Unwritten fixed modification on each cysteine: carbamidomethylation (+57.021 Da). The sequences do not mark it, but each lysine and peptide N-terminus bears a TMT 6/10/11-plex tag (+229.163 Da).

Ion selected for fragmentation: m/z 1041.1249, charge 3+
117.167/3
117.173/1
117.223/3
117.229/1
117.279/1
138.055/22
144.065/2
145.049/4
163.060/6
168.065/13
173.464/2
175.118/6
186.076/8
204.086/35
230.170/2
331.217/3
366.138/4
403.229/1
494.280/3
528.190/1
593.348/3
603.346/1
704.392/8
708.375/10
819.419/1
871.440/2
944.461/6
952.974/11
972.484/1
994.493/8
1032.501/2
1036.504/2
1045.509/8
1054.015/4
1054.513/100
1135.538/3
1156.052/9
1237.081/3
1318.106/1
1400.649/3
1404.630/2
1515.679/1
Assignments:
175.12: y1
403.23: y3
603.35: y5
704.39: y6
819.42: y7
331.22: b1
494.28: b2
593.35: b3
708.38: b4
871.44: b5
972.48: b6
138.06: HexNAc fragment oxonium
144.07: HexNAc fragment oxonium
168.07: HexNAc-2H2O oxonium
186.08: HexNAc-H2O oxonium
204.09: HexNAc oxonium
366.14: HexHexNAc oxonium
528.19: Hex2HexNAc oxonium
952.97: Y0^2
1054.51: Y1^2
1156.05: Y2^2
1237.08: Y3^2
1318.11: Y4^2
230.17: intact tag
Peptide: TYVDYTN(HexNAc2Hex5)DTSLLDR, 0.90
Mods: an N-glycan of composition HexNAc2Hex5 on N7; Chemical formula: C126[13C]4H206N21[15N]O65; Error: -2.1 ppm; Bonds covered: 11 of 13; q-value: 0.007; From protein: Trehalase (CTHT_0056580, G0SCB0); Organism: Chaetomium thermophilum; Neutral mass: 3120.353 Da

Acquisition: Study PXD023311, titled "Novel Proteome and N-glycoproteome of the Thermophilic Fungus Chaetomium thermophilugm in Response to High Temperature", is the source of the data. Sample organism: Thermochaetoides thermophila. Experimental condition: strain: CGMCC 3.17990; material: mycelium; medium: CCM medium; time: 3 days growth; temperature: 30, 50 and 55 °C mixed in one TMT set; fraction: 8. The digest was prepared with trypsin. Spectra were recorded on Q Exactive Plus using HCD fragmentation.